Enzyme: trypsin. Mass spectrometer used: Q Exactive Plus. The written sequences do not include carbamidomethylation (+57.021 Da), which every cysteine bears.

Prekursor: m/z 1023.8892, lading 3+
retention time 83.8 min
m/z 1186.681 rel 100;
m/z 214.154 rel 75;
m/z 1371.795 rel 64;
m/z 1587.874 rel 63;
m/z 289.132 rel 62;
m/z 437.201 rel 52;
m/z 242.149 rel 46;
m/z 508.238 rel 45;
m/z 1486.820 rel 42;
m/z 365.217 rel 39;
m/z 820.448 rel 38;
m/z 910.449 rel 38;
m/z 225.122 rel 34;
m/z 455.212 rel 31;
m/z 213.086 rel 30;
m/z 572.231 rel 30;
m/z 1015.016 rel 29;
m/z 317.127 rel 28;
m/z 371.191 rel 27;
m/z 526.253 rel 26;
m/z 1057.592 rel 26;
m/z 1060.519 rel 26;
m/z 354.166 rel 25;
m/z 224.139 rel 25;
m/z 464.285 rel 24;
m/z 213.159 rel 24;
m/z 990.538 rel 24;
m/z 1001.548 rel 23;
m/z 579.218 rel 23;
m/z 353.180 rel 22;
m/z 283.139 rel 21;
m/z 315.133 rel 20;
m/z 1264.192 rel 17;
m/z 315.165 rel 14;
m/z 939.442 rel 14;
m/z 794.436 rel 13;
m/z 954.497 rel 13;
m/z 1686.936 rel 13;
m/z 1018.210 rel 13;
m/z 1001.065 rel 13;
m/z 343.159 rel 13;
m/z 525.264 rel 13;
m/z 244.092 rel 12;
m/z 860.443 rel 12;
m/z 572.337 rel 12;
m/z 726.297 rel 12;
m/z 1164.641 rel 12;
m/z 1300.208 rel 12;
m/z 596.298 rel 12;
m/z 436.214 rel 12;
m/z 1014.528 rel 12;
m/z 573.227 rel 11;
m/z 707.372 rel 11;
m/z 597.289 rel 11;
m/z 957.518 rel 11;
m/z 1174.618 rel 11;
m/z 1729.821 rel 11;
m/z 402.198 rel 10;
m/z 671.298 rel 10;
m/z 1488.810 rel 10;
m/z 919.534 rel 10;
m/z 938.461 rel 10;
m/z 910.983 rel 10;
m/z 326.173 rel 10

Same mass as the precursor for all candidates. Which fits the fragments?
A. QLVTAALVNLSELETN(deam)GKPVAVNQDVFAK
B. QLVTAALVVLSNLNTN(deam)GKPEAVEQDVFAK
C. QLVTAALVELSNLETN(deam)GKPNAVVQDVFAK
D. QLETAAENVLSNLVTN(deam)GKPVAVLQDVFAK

Answer: D

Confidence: 0.99
Ions assigned:
213.159 internal VL
214.154 a2
224.139 b2-H2O
225.122 b2-NH3
242.149 b2
244.092 internal EN
315.165 internal LSN
343.159 internal ENV
353.180 b3-H2O
354.166 b3-NH3
365.217 y3
371.191 b3
402.198 internal TN(deam)GK
455.212 b4-NH3
464.285 y4
525.264 b5-H2O
526.253 b5-NH3
596.298 b6-H2O
597.289 b6-NH3
707.372 y6
794.436 y15 2+
820.448 y7
938.461 b9-H2O
939.442 b9-NH3
1018.210 precursor-NH3 3+
1057.592 y20 2+
1186.681 y11
1264.192 y24 2+
1371.795 y13
1486.820 y14
1587.874 y15
1686.936 y16